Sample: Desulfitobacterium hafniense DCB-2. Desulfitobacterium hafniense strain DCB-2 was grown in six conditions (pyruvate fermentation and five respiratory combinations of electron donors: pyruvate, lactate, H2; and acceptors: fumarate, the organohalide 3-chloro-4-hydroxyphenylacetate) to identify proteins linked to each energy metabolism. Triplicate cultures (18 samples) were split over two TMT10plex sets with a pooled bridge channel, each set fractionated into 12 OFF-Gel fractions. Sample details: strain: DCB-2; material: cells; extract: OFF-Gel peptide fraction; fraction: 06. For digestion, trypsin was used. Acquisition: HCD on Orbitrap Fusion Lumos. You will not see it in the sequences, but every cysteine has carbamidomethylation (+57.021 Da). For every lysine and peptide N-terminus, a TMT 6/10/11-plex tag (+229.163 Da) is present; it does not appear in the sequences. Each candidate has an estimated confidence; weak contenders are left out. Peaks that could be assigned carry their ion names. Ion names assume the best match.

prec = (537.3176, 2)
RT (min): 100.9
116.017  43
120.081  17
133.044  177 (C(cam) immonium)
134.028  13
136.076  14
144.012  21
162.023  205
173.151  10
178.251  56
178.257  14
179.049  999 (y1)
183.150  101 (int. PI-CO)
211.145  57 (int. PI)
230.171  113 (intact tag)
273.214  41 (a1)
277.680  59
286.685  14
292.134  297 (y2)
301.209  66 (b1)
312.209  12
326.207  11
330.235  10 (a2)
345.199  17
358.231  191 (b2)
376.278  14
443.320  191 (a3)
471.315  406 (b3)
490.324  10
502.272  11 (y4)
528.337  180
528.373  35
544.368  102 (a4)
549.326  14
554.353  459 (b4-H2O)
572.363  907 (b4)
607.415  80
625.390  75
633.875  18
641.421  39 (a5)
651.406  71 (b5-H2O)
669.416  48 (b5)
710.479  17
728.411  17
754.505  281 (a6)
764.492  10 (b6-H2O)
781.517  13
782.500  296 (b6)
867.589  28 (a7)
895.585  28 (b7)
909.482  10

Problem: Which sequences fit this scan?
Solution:
1. AGLTPILC - 99%

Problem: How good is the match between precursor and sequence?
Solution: The expected m/z is 537.3150, making the error +4.9 ppm.